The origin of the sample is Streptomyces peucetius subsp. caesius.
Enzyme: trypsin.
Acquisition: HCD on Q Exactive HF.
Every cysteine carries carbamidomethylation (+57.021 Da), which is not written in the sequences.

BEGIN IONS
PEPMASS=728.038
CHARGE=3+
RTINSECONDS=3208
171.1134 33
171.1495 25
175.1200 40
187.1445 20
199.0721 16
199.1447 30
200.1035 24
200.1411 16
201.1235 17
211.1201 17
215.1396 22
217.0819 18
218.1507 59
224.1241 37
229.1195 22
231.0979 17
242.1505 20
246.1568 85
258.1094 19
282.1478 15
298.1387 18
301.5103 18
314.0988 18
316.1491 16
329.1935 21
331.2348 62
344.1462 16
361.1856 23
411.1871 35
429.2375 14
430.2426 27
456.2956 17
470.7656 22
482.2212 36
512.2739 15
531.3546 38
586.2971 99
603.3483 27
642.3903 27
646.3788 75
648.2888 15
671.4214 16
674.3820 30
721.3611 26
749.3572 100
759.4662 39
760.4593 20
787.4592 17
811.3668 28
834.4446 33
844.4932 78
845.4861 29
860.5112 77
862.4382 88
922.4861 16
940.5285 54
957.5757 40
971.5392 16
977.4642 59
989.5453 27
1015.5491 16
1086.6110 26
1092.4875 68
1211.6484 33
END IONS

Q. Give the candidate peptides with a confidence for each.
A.
#1 ARTQEYLDDTETLDSILAK: near certain

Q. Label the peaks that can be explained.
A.
m/z 187.14: internal TL-CO
m/z 199.07: internal DT-H2O
m/z 200.14: y_2-H2O
m/z 201.12: y_2-NH3
m/z 211.12: b_2-NH3
m/z 215.14: internal TL
m/z 217.08: internal DT
m/z 218.15: y_2
m/z 229.12: internal LD
m/z 231.10: internal TE
m/z 258.11: internal QE
m/z 298.14: internal LDS-H2O
m/z 316.15: internal LDS
m/z 329.19: b_3
m/z 331.23: y_3
m/z 344.15: internal LDD
m/z 429.24: internal LDSI
m/z 531.35: y_5
m/z 586.30: b_5
m/z 646.38: y_6
m/z 721.36: a_6
m/z 749.36: b_6
m/z 759.47: y_7
m/z 834.44: a_7
m/z 860.51: y_8
m/z 862.44: b_7
m/z 971.54: y_9-H2O
m/z 977.46: b_8
m/z 989.55: y_9
m/z 1092.49: b_9

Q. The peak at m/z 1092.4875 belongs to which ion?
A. The peak at m/z 1092.4875 is the ion b_9, which here means the first 9 residues (ARTQEYLDD), charge 1+.

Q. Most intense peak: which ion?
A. m/z 749.3572 is due to b_6, that is, the first 6 residues (ARTQEY), charge 1+.

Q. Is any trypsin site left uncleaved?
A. Cleavage did not occur after R2; the total is 1.